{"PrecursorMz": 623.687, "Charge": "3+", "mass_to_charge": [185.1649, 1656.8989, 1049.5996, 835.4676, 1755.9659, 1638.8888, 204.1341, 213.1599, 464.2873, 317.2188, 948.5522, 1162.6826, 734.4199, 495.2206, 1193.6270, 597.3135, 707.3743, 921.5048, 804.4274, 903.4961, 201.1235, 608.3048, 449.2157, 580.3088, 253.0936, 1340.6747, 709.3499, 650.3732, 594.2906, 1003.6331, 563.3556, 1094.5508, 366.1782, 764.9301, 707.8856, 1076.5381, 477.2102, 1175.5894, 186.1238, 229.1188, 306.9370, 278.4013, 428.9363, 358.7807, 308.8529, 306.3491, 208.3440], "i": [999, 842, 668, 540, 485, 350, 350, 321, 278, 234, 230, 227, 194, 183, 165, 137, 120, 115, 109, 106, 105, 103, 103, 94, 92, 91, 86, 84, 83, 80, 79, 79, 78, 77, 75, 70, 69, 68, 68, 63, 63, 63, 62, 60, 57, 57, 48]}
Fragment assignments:
y2 204.1341
y3 317.2188
y4 464.2873
y5 563.3556
y7 734.4199
y8 835.4676
y9 948.5522
y10 1049.5996
y11 1162.6826
y12 2+ 650.3732
y13 2+ 707.8856
y15 1656.8989
y16 1755.9659
b2 213.1599
b6 707.3743
b8 921.5048
y2-H2O 186.1238
y15-H2O 1638.8888
b8-H2O 903.4961
a2 185.1649
int. VE-CO 201.1235
int. VE 229.1188
int. DH 253.0936
int. LDH 366.1782
int. ELDH 495.2206
Ranking:
  IVELDHLTITGNVFLGK - 99%
Chemical formula: C86H141N21O25
Calculated mass: 1868.0407 Da
Bonds covered: 13 of 16
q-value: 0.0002
Taxon: Saccharomyces cerevisiae
Residues the ladder does not order: E3-L4, G11-N12, G16-K17

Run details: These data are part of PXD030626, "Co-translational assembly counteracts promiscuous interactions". The analysed material came from Saccharomyces cerevisiae. Experimental condition: material: affinity pull-down eluate. Enzymatic digestion was performed using trypsin. Tandem mass spectra were obtained on Orbitrap Fusion Lumos. Fragments with a clear isotope pattern were recalculated as singly charged ions.